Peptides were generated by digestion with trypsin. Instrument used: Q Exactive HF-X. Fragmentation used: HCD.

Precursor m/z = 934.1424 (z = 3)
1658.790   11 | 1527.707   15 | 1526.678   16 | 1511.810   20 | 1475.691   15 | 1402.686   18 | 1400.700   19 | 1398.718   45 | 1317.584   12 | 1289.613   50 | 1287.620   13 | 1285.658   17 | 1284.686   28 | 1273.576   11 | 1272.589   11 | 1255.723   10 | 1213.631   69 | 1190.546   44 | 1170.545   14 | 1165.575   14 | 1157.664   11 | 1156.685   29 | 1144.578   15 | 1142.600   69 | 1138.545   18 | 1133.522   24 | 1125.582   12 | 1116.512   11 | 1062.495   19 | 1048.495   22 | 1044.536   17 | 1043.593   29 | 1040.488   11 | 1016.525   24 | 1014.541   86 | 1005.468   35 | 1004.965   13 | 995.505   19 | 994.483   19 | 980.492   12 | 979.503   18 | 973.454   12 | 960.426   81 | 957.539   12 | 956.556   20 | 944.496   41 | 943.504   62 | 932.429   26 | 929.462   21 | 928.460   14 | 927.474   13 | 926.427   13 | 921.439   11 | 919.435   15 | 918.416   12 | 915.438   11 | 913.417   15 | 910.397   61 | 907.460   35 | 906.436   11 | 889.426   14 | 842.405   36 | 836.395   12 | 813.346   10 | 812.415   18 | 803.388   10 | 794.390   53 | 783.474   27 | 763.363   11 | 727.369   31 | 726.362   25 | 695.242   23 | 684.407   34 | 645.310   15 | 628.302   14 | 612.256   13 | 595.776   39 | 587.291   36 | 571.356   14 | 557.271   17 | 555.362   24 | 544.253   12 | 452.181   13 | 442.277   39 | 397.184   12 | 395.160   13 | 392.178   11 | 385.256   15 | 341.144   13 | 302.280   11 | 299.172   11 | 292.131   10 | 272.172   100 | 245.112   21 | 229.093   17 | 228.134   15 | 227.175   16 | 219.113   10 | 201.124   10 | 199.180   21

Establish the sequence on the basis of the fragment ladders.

The precursor appears at m/z 934.1424 with charge 3+; its neutral mass is 2799.405 Da.

y series | from C-terminus | start H2O + H+ (19.018):
y2 272.172: +253.154 = a gap that fits P + R (order open)
y3 385.256: +113.084 = L/I
y4 442.277: +57.021 = G
y5 555.362: +113.085 = L/I
y6 684.407: +129.045 = E
y7 783.474: +99.067 = V
y8 943.504: +160.030 = C(+57.02)
y9 1014.541: +71.037 = A
y10 1142.600: +128.059 = Q
y11 1213.631: +71.031 = A
y12 1284.686: +71.055 = A
y13 1398.718: +114.032 = N
y14 1511.810: +113.092 = L/I
The gap from the last y ion to the whole peptide (MH+) is 1288.60, which corresponds to a stretch that the mass alone does not identify

Reading the b ions from the N-terminus, with a proton (1.007) as the start:
b(n) 557.271: +556.264 = a stretch that the mass alone does not identify
b(n) 628.302: +71.031 = A
b(n) 727.369: +99.067 = V
b(n) 842.405: +115.036 = D
b(n) 1005.468: +163.063 = Y
b(n) 1133.522: +128.054 = Q
b(n) 1190.546: +57.024 = G
b(n) 1289.613: +99.067 = V
b(n) 1402.686: +113.073 = L/I

Together the steps give [556.264 Da]AVDYQGVLNAAQAC[Carbamidomethyl]VELGL[253.154 Da], with each open stretch written as its mass. L stands for leucine or isoleucine, which have the same mass.

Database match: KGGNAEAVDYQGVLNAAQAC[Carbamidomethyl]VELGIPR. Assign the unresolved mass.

KGGNAE accounts for the 556.264 gap (calc. 556.261).
PR accounts for the 253.154 gap (calc. 253.154).
Total: 2799.397 Da calculated, 2799.405 Da from the precursor.

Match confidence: 99%
Identified fragments: y2 +PR (272.17) | y3 +I (385.26) | y4 +G (442.28) | y5 +L (555.36) | y6 +E (684.41) | y7 +V (783.47) | y8 +C[Carbamidomethyl] (943.50) | y9 +A (1014.54) | y10 +Q (1142.60) | y11 +A (1213.63) | y12 +A (1284.69) | y13 +N (1398.72) | y14 +L (1511.81) | b6 (557.27) | b7 +A (628.30) | b8 +V (727.37) | b9 +D (842.41) | b10 +Y (1005.47) | b11 +Q (1133.52) | b12 +G (1190.55) | b12^2+ (595.78) | b13 +V (1289.61) | b13^2+ (645.31) | b14 +L (1402.69) | b16^2+ +NA (794.39) | b19^2+ +AQA (929.46) | y10-NH3 (1125.58) | b13-NH3 (1272.59) | parent-NH3^3+ (928.46) | parent^2+ (1400.70) | internal-LN (228.13) | internal-GGN (229.09) | internal-YQ (292.13) | internal-LNA (299.17)